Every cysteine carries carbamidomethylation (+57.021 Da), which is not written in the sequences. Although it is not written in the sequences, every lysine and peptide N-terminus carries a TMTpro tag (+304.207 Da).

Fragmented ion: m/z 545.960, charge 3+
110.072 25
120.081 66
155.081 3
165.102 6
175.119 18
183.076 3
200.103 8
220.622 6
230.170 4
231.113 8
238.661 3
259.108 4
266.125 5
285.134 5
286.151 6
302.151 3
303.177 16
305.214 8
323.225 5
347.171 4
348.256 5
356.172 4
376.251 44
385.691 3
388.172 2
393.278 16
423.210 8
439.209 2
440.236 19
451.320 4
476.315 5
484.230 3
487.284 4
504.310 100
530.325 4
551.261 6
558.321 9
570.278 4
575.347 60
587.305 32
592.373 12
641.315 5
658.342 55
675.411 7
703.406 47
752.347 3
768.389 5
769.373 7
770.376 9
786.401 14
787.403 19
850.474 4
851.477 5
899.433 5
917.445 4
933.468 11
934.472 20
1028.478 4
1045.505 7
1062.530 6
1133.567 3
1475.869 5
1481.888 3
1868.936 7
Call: AQAQFQAFHQR (prob. 0.99)
Mods: only the fixed ones
Monoisotopic mass: 1634.8602 Da
Bonds covered: 10 of 10
Fragment annotation:
immonium H: 110.072
immonium F: 120.081
y1: 175.119
internal QA: 200.103
y3++: 220.622
internal HQ: 266.125
internal FH: 285.134
y2-NH3: 286.151
y2: 303.177
tag ion: 305.214
internal AQF: 347.171
a1: 348.256
internal AFH: 356.172
b1: 376.251
y3-NH3: 423.210
y3: 440.236
a2: 476.315
internal QAFH: 484.230
b2-NH3: 487.284
b2: 504.310
b3-NH3: 558.321
y4-NH3: 570.278
b3: 575.347
y4: 587.305
y5-NH3: 641.315
y5: 658.342
a4: 675.411
b4: 703.406
y6-NH3: 769.373
y6: 786.401
b5: 850.474
y7: 933.468

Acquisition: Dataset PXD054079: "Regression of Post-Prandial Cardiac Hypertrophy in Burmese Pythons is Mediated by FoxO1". Source species: Python bivittatus. Sample details: material: heart ventricle tissue; mixed: pooled feeding timepoints (TMT multiplex). Protein cleavage by trypsin. The mass spectrometer used for acquisition was Q Exactive HF-X. Where isotope peaks gave a fragment's charge, it was converted to its singly charged m/z.